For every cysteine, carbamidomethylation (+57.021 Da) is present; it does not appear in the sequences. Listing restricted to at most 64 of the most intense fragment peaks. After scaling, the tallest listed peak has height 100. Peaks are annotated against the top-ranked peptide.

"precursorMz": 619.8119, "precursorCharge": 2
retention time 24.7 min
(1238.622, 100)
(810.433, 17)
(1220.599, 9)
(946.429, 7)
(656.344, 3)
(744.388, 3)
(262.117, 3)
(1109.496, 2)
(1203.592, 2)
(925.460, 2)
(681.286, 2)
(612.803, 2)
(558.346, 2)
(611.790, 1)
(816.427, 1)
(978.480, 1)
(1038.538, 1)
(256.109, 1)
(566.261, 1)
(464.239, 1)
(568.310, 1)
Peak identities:
y4 558.346
y6 810.433
y7 925.460
b5 566.261
b6 681.286
y5-NH3 656.344
prec 1238.622
Possible identities:
1. VVDDHDINRR	fairly confident, 90%
Mods: none | Calculated mass: 1237.6163 Da | Precursor mass error: -5.7 ppm | Backbone bonds with an ion: 4 of 9 | Protein match: histidine kinase (CCNA_01777, A0A0H3C7D7) | Position in protein: 449-458 | Organism: Caulobacter vibrioides | Neutral mass: 1237.609 Da

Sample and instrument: Sampled organism(s): Caulobacter vibrioides NA1000. Sample conditions: strain: NA1000; material: whole cells. Protease used: trypsin. Instrument | timsTOF Pro.